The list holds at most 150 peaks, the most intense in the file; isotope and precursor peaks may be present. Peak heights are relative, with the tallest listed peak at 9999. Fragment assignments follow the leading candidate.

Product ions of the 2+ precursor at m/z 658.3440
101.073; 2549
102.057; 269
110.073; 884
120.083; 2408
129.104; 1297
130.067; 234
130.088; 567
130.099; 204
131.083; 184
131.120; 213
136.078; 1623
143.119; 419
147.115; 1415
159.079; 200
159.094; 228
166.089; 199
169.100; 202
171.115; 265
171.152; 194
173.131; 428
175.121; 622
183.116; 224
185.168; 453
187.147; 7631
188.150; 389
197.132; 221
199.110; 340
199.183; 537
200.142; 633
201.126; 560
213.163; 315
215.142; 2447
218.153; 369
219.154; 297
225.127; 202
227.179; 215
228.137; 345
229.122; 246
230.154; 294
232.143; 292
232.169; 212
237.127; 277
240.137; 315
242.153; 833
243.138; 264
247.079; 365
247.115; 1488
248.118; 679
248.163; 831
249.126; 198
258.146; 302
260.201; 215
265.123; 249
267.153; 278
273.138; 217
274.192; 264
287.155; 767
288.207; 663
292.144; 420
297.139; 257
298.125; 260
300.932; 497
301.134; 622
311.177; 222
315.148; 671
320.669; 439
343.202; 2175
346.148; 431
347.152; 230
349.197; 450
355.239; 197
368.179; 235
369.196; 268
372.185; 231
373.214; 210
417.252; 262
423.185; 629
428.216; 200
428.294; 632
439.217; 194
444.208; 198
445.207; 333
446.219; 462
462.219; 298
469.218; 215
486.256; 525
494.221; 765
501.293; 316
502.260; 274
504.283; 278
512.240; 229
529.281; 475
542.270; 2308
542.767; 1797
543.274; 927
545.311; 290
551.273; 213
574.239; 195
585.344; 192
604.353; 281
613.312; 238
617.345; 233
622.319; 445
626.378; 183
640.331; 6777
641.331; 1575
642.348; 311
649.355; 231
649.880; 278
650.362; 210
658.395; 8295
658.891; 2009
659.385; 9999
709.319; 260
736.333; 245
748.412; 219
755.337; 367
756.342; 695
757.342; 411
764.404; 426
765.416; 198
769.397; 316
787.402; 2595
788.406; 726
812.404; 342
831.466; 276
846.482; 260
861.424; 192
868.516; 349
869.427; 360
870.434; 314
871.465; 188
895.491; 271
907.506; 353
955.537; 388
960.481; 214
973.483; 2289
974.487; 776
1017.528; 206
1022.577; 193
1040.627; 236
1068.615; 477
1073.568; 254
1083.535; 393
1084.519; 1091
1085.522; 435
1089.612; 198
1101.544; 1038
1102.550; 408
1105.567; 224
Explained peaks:
y1 147.115
y2 218.153
y3 349.197
y4 486.256
y6 640.331
y6++ 320.669
y7 787.402
y8 973.483
y9 1101.544
y9++ 551.273
b2 215.142
b3 343.202
b4 529.281
y1-H2O 129.104
y1-NH3 130.088
y2-H2O 200.142
y2-NH3 201.126
y9-NH3 1084.519
b2-H2O 197.132
a2 187.147
int. IQ 242.153
int. QW-CO 287.155
int. PGH 292.144
int. QW 315.148
int. PGHM 423.185
int. FPGH 439.217
int. QWF 462.219
int. PGHMA 494.221
Imm-Q 101.073
Imm-H 110.073
Imm-F 120.083
Imm-W 159.094
a2 iso1 188.150
y6 iso1 641.331
y7 iso1 788.406
y8 iso1 974.487
y9-NH3 iso1 1085.522
y9 iso1 1102.550
Candidate: TIQWFPGHMAK
Reliability: 99%
Mods: none
Elemental formula: C62H90N16O14S
Calculated monoisotopic mass: 1314.6543 Da
Precursor mass error: +14.5 ppm
Bonds covered: 8 of 10
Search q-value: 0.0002
Neutral mass: 1314.673 Da
Residues the ladder does not order: T1-I2, P6-G7

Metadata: Sample conditions: material: bacterial cells; medium: meat simulation medium; time: exponential growth phase. Protein digestion was performed with trypsin. Run on Q Exactive HF-X, fragmented with HCD.